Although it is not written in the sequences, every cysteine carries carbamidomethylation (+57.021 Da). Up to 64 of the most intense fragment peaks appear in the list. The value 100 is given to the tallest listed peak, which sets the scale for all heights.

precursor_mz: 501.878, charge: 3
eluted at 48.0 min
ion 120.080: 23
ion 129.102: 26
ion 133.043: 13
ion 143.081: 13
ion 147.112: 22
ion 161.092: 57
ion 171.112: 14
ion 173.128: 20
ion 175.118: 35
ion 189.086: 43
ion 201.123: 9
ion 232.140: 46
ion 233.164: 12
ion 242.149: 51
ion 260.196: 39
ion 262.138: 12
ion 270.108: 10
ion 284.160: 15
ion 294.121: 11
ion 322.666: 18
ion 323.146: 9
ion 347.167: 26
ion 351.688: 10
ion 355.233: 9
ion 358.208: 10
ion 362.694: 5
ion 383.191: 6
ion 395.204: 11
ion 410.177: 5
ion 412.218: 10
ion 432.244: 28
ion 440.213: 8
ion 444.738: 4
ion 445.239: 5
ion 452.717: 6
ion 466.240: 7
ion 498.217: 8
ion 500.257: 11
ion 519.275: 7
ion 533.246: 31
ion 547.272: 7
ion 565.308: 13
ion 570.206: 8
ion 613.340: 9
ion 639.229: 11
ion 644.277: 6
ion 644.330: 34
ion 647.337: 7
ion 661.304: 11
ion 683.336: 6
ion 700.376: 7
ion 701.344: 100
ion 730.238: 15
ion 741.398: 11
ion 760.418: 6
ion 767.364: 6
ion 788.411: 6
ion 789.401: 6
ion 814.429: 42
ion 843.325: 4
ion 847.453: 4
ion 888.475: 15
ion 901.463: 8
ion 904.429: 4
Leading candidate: NAHSCCLQWN[Deamidated]GR - high
Mods: deamidation on N10; Matched intensity: 20%; Bonds covered: 9 of 11; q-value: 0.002; Order taken from the database: N1-H3
What each peak is: y_1 at 175.118 | y_2 at 232.140 | y_3 at 347.167 | y_4 at 533.246 | y_5 at 661.304 | b_3 at 323.146 | b_4 at 410.177 | b_5 at 570.206 | b_6 at 730.238 | b_7 at 843.325 | y_5-NH3 at 644.277 | immonium C(cam) at 133.043

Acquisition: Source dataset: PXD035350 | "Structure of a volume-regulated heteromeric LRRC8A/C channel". The study covers Homo sapiens and Mus musculus. Protease: trypsin. The instrument used was Orbitrap Exploris 480.